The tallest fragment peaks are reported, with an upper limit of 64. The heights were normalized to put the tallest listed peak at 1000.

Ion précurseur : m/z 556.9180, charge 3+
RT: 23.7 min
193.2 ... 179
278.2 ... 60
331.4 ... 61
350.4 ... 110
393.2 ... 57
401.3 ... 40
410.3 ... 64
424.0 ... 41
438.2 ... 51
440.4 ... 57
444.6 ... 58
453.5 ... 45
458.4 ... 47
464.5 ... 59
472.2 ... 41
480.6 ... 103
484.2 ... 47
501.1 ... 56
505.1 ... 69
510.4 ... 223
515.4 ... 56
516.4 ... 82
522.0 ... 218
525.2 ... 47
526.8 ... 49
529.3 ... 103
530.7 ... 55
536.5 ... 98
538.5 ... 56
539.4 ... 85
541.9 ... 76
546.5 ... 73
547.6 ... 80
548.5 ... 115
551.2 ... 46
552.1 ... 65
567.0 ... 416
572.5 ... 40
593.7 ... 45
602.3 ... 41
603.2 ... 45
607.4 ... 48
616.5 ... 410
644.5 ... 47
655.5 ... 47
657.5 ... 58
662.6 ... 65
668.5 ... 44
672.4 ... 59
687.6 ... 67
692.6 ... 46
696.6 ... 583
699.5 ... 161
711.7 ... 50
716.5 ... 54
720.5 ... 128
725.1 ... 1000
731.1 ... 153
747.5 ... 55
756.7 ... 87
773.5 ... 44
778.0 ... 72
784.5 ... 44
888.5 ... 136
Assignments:
- 546.5: y5
- 510.4: y9 2+
- 567.0: y10 2+ +I
- 616.5: y11 2+ +V
- 696.6: y12 2+ +C[Carbamidomethyl]
- 725.1: y13 2+ +G
- 278.2: b2 +[Carbamidomethyl]-YG
- 438.2: b3 +C[Carbamidomethyl]
- 529.3: y5-NH3
- 193.2: a1
Match: [Carbamidomethyl]-YGC[Carbamidomethyl]VINEDDRASGR
Chance of being right: 75%
Alternative assignments: another sequence or form, 25%
Measured neutral mass: 1667.732 Da

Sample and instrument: The sample: run type: fraction series; organism: Candidatus Nanohaloarchaeum antarcticus with Halorubrum lacusprofundi (enrichment co-culture); material: cells (whole cell protein extract); extract: SDS-PAGE gel slice, in-gel trypsin digest; fraction: gel slice 52-95 kDa. Digestion was done with trypsin. Mass spectrometer used: Orbitrap Fusion Lumos. MS2 resolution: low (0.5 m/z tolerance).